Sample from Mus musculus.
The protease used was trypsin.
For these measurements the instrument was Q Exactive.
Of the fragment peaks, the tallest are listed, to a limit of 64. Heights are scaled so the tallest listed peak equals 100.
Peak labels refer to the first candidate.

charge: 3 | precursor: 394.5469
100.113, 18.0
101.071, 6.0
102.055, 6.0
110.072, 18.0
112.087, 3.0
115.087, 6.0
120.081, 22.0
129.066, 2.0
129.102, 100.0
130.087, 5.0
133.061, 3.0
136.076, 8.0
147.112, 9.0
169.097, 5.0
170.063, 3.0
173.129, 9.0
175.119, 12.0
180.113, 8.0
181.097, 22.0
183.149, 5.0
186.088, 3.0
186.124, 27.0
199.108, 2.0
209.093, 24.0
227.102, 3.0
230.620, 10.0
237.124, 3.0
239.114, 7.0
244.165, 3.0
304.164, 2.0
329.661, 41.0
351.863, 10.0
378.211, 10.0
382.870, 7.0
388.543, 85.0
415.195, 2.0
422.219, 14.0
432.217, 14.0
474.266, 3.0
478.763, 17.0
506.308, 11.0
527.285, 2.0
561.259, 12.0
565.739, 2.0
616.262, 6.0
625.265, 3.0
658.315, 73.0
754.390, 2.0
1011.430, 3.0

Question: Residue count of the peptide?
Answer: Length: 10 residues.

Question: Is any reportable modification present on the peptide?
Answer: The answer is no.

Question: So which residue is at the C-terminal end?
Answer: Arginine [R].

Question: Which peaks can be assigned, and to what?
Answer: 101.07 is a1, 102.06 is imm(E), 112.09 is imm(R-NH3), 175.12 is y1, 186.12 is int. GK, 199.11 is int. PE-CO, 209.09 is b2-NH3, 227.10 is int. PE, 304.16 is y2, 329.66 is y5²⁺, 351.86 is y9³⁺, 378.21 is b4-H2O, 388.54 is p-H2O³⁺, 415.20 is y3-NH3, 422.22 is y7²⁺, 432.22 is y3, 478.76 is y8²⁺, 506.31 is b5-H2O, 527.29 is y9²⁺, 561.26 is y4, 658.32 is y5

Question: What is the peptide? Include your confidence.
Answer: QPLGKPEQER (confidence 99%)